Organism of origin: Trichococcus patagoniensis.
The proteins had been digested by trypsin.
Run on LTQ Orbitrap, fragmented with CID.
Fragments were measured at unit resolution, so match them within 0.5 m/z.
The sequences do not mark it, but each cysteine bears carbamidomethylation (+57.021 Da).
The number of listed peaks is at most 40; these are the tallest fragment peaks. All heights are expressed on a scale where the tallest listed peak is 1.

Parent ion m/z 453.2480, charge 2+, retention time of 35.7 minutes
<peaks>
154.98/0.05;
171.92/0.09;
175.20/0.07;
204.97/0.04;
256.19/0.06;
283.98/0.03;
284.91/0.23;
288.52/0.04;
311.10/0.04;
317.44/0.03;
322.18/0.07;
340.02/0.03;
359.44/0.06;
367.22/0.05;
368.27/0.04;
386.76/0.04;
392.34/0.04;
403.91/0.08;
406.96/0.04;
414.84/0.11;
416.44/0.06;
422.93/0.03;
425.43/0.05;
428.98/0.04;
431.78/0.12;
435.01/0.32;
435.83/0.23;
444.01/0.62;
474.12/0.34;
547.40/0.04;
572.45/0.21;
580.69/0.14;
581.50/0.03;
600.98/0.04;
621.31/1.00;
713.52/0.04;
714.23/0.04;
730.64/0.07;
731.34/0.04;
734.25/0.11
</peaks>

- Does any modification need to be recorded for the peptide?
  Nope.

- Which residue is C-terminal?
  R = arginine.

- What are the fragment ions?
    474.12 y4
  621.31 y5 +F
  311.10 y5(2+)
  734.25 y6 +I
  171.92 b2 +GN
  284.91 b3 +I
  731.34 b7
  154.98 b2-NH3
  714.23 b7-NH3
  444.01 parent-H2O(2+)

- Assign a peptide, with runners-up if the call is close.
  1) GNIFDAIR, near certain

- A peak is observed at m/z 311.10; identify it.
  m/z 311.10 corresponds to y5(2+), i.e. the last 5 residues (FDAIR), charge 2+.

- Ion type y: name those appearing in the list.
  y4, y5 and y6.